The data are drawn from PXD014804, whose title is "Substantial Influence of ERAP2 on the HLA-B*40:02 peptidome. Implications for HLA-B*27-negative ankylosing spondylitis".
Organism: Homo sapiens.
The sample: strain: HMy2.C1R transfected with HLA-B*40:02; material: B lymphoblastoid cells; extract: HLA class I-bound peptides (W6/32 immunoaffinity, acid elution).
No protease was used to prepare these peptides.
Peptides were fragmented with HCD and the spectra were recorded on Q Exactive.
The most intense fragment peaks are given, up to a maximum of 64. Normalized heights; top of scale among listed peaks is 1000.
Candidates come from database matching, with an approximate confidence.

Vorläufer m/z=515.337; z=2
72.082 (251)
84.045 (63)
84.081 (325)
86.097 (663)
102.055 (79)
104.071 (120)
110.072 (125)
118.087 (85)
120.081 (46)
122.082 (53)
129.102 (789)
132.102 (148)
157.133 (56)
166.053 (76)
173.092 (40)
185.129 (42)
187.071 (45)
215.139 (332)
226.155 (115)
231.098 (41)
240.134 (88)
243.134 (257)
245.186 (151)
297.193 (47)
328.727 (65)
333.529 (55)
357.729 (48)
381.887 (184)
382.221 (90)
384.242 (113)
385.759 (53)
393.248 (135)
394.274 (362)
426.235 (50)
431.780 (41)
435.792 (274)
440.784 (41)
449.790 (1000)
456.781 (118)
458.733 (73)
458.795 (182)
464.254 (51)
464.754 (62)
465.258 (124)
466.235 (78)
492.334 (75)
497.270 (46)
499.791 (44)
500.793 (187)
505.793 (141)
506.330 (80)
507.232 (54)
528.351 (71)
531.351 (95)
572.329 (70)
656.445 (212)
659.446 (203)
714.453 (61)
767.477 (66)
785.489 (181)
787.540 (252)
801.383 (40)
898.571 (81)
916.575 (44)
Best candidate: LEKKSKAII 99%
Mods: none | Bond coverage: 7 of 8 | Organism: Homo sapiens | Neutral mass: 1028.659 Da | Residues whose order the peaks leave open: S5-K6
Peak annotations:
imm. E-H2O	84.05
imm. K-NH3	84.08
imm. L/I	86.10
imm. E	102.06
y(1)+	132.10
int. AI-CO	157.13
int. AI	185.13
a(2)+	215.14
b(2)+	243.13
y(2)+	245.19
b(6)++	357.73
b(7)-H2O++	384.24
y(7)-NH3++	385.76
b(7)++	393.25
y(7)++	394.27
b(8)-H2O++	440.78
b(8)++	449.79
y(8)++	458.80
p-H2O++	506.33
y(5)+	531.35
y(6)+	659.45
b(6)+	714.45
b(7)-H2O+	767.48
b(7)+	785.49
y(7)+	787.54
b(8)+	898.57
y(8)+	916.58